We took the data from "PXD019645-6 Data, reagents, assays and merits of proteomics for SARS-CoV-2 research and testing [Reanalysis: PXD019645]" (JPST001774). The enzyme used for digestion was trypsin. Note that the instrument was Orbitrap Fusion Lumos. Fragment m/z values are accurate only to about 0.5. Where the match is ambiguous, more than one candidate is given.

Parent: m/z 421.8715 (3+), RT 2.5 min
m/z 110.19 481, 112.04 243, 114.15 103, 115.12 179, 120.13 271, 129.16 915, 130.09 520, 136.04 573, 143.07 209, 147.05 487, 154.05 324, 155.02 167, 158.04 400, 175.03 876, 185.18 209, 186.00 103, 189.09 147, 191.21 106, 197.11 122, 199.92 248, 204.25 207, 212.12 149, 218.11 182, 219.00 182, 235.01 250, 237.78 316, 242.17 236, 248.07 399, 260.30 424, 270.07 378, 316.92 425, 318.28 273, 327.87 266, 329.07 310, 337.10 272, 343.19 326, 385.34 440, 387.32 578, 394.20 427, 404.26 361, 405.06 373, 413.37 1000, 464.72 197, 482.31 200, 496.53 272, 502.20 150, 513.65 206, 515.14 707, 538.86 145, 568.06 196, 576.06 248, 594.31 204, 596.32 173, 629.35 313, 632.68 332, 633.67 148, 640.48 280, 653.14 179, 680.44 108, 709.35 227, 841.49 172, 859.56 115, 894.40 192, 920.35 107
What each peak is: y1 +K 147.05, y2 +L 260.30, y9 841.49, y10^2 +S 464.72, y11^2 +T 515.14, b2 +SM[+15.9949] 235.01, y1-18 129.16, y2-18 242.17, imm H 110.19
Hits:
1. SM[+15.9949]TSAHGSASALK 0.99
PTMs: oxidation on M2; Formula: C50H86N16O20S; Mass error: +0.1 ppm; Bonds covered: 5 of 12; Precursor neutral mass: 1262.593 Da; Residues the ladder does not order: S1-M2, A5-A11